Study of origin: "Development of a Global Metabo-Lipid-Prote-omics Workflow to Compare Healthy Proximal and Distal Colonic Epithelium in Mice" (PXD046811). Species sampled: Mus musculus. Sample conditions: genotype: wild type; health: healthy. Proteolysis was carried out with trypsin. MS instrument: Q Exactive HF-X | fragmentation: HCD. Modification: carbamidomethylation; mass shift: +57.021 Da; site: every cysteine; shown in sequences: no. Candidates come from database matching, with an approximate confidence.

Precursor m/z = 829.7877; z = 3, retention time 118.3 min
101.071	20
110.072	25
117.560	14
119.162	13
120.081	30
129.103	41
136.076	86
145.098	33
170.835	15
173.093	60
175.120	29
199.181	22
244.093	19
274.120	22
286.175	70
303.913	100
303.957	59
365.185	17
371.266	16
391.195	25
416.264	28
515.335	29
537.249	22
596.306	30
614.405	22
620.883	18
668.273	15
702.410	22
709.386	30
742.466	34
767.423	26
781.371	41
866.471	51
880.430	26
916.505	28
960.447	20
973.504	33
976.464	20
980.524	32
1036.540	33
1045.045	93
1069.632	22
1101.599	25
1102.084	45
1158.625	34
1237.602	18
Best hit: TALIEEVAQEYKEQLQVVLQR
Confidence in the match: secure
Mods: none | Molecular formula: C110H183N29O36 | Calculated mass: 2486.3381 Da | Precursor error: +1.3 ppm | Intensity explained: 45% | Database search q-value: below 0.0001 | Observed mass: 2486.341 Da
Fragment matches: 101.071 imm(Q), 136.076 imm(Y), 145.098 a2+, 173.093 b2+, 175.120 y1+, 286.175 b3+, 416.264 y3+, 515.335 y4+, 614.405 y5+, 620.883 y10++, 702.410 y11++, 742.466 y6+, 866.471 y14++, 980.524 y16++, 1036.540 b18++, 1045.045 y17++, 1101.599 y18++